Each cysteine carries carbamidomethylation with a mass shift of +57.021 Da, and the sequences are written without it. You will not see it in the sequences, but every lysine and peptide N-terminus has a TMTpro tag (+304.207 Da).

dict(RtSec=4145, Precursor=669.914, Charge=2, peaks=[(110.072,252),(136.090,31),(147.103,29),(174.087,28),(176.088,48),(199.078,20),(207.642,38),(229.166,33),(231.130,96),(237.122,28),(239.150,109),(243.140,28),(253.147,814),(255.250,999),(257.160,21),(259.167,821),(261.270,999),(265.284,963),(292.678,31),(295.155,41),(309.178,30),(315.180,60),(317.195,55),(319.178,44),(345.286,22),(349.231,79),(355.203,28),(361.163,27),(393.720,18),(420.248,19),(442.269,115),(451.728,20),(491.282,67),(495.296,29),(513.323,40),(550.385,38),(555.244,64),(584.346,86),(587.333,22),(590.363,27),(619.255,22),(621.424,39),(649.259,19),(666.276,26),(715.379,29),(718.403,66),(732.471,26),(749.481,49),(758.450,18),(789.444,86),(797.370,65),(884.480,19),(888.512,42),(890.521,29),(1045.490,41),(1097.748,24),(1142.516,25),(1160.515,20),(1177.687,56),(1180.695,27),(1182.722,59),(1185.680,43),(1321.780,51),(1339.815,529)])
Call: DAVQAVK - very likely
Calculated monoisotopic mass: 1337.8164 Da
Intensity explained: 6%
Bond coverage: 6 of 6
Protein: Protein odr-4 homolog (Odr4, G3GWV8)
Measured neutral mass: 1337.813 Da
Identified fragments: 420.248 -> b1; 491.282 -> b2; 550.385 -> y2; 621.424 -> y3; 718.403 -> b4; 732.471 -> y4-NH3; 749.481 -> y4; 789.444 -> b5; 888.512 -> b6

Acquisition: Sample species: Cricetulus griseus. Conditions of this sample: run type: fraction series; strain: CHO-K1 GS; material: cells; extract: tryptic peptides, high pH reversed-phase fraction; fraction: fraction 3. Proteolysis: trypsin. Mass spectrometer: timsTOF Pro.